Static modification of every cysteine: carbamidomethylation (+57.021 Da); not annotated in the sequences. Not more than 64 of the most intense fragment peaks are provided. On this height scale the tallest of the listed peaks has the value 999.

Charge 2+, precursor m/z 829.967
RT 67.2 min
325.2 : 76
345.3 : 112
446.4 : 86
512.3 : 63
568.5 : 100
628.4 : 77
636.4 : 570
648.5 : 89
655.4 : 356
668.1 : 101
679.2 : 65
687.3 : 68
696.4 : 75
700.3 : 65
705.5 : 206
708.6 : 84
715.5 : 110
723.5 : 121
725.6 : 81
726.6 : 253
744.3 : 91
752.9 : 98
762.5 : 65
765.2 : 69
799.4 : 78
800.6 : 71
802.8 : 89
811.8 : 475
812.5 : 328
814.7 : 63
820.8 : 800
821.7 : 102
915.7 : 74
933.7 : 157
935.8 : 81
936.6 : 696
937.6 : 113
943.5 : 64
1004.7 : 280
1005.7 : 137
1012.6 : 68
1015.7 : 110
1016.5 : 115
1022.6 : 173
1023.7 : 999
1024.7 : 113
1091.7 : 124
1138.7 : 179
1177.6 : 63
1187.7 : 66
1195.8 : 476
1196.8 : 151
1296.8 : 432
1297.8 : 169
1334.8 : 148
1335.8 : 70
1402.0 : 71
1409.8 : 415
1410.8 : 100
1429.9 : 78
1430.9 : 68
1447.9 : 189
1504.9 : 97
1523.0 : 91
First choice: K[Label:13C(6)15N(2)]LLTGDSPLASNELGK[Label:13C(6)15N(2)]
Match probability: 99%
Alternative assignments: none in contention
Monoisotopic mass: 1657.9221 Da | Protein: Protein/nucleic acid deglycase HchA (hchA, A6QEK3) | Neutral mass: 1657.919 Da | Order not fixed by the main ion series: P8-L9, N12-E13
Assigned peaks:
1023.7	y10
820.8	prec-H2O²⁺
936.6	y9
636.4	b6
1195.8	y12
1296.8	y13
1409.8	y14
655.4	y6
1004.7	b10
726.6	y7
705.5	b7-H2O
1447.9	b14
1138.7	y11
1297.8	y13 iso1
933.7	b9
1196.8	y12 iso1
1334.8	b13
1005.7	b10 iso1
1091.7	b11
723.5	b7
1024.7	y10 iso1
937.6	y9 iso1
345.3	b3-H2O
668.1	b13²⁺
568.5	y5
1410.8	y14 iso1
752.9	b15²⁺ or y15-H2O²⁺
1504.9	b15
1523.0	y15
446.4	b4-H2O
708.6	y7-H2O
1429.9	b14-H2O
325.2	y3
696.4	y14-H2O²⁺
915.7	b9-H2O
1335.8	b13 iso1
1187.7	b12-H2O
512.3	y10²⁺
1177.6	y12-H2O

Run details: The sample originates from Staphylococcus aureus subsp. aureus str. Newman. The digestion used trypsin. Tandem mass spectra were obtained by CID. Expect fragment mass errors of up to 0.5 m/z.